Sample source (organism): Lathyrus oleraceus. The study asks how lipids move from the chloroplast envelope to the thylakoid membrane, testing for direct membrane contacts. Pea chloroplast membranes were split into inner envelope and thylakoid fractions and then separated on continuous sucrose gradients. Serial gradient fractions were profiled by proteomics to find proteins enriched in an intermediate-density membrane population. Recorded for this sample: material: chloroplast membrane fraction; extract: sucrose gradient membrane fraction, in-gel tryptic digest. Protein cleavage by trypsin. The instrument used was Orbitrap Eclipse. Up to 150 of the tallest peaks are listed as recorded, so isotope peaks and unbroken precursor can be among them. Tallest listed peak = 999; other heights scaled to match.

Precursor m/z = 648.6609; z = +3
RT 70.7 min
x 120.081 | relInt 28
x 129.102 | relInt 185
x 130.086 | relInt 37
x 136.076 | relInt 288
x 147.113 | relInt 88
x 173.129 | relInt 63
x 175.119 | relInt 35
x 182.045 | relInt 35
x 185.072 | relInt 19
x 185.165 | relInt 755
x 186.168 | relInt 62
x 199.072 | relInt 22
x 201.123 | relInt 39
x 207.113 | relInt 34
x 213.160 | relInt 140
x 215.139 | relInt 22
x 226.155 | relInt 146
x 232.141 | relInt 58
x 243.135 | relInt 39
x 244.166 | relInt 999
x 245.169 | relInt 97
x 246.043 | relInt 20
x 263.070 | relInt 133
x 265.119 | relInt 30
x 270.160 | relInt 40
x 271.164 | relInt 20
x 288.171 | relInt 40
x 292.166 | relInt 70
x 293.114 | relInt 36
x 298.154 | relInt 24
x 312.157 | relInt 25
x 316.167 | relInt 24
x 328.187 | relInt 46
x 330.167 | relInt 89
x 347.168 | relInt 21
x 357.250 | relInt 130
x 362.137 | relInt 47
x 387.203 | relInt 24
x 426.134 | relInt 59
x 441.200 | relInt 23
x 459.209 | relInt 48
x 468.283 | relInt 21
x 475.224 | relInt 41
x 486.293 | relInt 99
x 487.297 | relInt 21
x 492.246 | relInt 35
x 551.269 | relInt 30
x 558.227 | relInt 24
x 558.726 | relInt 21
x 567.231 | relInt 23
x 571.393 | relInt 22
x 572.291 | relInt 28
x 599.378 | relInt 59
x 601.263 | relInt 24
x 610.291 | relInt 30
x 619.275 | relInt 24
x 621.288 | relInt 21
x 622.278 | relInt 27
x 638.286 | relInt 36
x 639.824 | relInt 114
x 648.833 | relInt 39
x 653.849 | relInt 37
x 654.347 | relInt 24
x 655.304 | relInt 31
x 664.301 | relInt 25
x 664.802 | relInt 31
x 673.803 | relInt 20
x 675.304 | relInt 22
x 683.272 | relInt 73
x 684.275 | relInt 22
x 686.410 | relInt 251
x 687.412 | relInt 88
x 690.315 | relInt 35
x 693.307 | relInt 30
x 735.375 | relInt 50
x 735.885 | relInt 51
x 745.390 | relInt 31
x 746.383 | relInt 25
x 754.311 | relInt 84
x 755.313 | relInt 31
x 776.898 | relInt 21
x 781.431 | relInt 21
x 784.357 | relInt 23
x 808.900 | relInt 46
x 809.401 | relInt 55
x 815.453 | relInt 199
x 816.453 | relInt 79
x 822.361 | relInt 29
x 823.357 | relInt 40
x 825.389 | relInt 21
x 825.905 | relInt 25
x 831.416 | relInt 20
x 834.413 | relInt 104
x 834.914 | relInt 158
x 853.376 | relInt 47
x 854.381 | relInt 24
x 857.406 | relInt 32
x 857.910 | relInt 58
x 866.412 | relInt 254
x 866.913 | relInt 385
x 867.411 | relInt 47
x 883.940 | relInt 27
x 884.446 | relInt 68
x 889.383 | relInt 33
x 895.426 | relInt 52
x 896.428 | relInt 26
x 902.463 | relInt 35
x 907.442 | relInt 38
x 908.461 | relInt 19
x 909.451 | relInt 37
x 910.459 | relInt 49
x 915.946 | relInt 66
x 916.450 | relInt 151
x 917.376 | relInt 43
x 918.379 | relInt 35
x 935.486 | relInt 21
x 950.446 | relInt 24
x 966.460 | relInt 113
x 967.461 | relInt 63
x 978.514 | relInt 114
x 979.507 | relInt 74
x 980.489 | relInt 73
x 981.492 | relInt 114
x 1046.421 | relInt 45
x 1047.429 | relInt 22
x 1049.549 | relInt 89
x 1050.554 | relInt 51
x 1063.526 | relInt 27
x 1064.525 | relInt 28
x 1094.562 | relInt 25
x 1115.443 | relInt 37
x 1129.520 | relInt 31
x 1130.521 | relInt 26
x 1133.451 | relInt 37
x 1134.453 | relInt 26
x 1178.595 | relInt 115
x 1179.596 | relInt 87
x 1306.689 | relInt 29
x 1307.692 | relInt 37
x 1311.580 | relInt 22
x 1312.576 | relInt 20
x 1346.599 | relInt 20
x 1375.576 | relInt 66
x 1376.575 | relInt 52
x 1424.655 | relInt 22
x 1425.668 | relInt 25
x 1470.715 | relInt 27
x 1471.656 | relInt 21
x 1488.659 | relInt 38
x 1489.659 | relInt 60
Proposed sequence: LVDM[Oxidation]YKEAYESIEIPK
Assignment confidence: 0.99
Also possible: none
PTMs: oxidation on M4
Formula: C88H138N18O29S
Protein match: ATP synthase subunit d, mitochondrial (KIW84_065019, A0A9D4WDD3)
Location: 75-90
Measured neutral mass: 1942.961 Da
Order not fixed by the main ion series: none
Fragment annotation: 147.113 y(1) | 244.166 y(2) | 357.250 y(3) | 486.293 y(4) | 599.378 y(5) | 686.410 y(6) | 815.453 y(7) | 978.514 y(8) | 1049.549 y(9) | 1178.595 y(10) | 1306.689 y(11) | 653.849 y(11)++ | 735.375 y(12)++ | 808.900 y(13)++ | 866.412 y(14)++ | 915.946 y(15)++ | 213.160 b(2) | 328.187 b(3) | 475.224 b(4) | 638.286 b(5) | 895.426 b(7) | 966.460 b(8) | 1129.520 b(9) | 129.102 y(1)-H2O | 130.086 y(1)-NH3 | 226.155 y(2)-H2O | 468.283 y(4)-H2O | 776.898 y(13)-CH4SO++ | 834.413 y(14)-CH4SO++ | 857.406 y(14)-H2O++ | 902.463 b(8)-CH4SO | 664.301 b(11)-H2O++ | 185.165 a(2) | 610.291 a(5) | 173.129 int. SI-CO | 201.123 int. SI | 215.139 int. IE-CO | 243.135 int. IE | 263.070 int. DM[Oxidation] | 265.119 int. YE-CO | 292.166 int. YK | 293.114 int. YE | 312.157 int. ESI-H2O | 330.167 int. ESI | 362.137 int. VDM[Oxidation] | 426.134 int. DM[Oxidation]Y | 459.209 int. ESIE | 492.246 int. YKEA | 136.076 Imm-Y | 186.168 a(2) isotope | 245.169 y(2) isotope | 487.297 y(4) isotope | 654.347 y(11)++ isotope | 664.802 b(11)-H2O++ isotope | 687.412 y(6) isotope | 809.401 y(13)++ isotope | 816.453 y(7) isotope | 834.914 y(14)-CH4SO++ isotope | 857.910 y(14)-H2O++ isotope | 866.913 y(14)++ isotope | 867.411 y(14)++ 2nd isotope | 896.428 b(7) isotope | 967.461 b(8) isotope | 1050.554 y(9) isotope | 1130.521 b(9) isotope | 1179.596 y(10) isotope | 1307.692 y(11) isotope